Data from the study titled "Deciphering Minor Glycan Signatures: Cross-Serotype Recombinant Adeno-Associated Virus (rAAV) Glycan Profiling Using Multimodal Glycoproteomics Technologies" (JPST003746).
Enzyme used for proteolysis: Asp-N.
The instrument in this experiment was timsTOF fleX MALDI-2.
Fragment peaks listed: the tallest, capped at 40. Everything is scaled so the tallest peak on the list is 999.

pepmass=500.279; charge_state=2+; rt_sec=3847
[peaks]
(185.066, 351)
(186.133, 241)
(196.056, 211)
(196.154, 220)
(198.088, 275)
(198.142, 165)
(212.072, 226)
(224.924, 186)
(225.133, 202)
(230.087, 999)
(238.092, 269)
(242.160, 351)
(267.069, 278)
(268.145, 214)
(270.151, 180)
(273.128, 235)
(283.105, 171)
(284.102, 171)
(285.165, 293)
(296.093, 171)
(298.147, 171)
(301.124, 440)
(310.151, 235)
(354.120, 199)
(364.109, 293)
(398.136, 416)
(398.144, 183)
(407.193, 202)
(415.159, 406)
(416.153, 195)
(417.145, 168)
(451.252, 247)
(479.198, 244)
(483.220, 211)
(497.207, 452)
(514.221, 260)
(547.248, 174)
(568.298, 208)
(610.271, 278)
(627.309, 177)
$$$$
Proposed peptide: DNANVLLQI, 80%
Measured neutral mass: 998.543 Da
Fragment assignments:
m/z 415.159: b4
m/z 514.221: b5
m/z 627.309: b6
m/z 283.105: b3-H2O
m/z 398.136: b4-NH3
m/z 497.207: b5-NH3
m/z 610.271: b6-NH3